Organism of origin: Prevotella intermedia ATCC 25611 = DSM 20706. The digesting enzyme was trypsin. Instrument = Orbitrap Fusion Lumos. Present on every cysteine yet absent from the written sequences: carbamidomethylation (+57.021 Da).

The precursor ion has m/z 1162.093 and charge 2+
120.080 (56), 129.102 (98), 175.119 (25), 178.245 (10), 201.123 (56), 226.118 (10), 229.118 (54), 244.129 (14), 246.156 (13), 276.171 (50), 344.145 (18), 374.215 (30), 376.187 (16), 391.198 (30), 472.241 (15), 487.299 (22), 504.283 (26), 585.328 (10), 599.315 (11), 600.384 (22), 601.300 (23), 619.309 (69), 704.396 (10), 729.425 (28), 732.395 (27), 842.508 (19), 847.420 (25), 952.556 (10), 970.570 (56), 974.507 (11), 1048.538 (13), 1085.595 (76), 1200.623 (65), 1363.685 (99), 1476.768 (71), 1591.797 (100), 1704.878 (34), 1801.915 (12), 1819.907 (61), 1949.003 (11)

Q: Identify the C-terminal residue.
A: R (arginine).

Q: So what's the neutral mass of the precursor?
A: Subtract 1.00728 from the m/z and multiply the result by 2: 2322.171 Da.

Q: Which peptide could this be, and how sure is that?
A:
1. DLFKDIDLYDDQIELLQAR: firm, 99%

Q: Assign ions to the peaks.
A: y13 at 1591.80; y11 at 1363.69; y9 at 1085.60; y12 at 1476.77; b5 at 619.31; y10 at 1200.62; y15 at 1819.91; immonium F at 120.08; a2 at 201.12; y8 at 970.57; b2 at 229.12; internal FK at 276.17; y14 at 1704.88; y3 at 374.22; internal FKD at 391.20; y6 at 729.43; b6 at 732.40; b4 at 504.28; b7 at 847.42; y1 at 175.12; b5-H2O at 601.30; y5 at 600.38; y4 at 487.30; y7 at 842.51; internal DID at 344.15; b3 at 376.19; internal KDID at 472.24; internal KD at 244.13; y2 at 246.16; y16^2 at 974.51; a6 at 704.40; y8-H2O at 952.56

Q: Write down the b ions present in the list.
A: b2, b3, b4, b5, b6 and b7.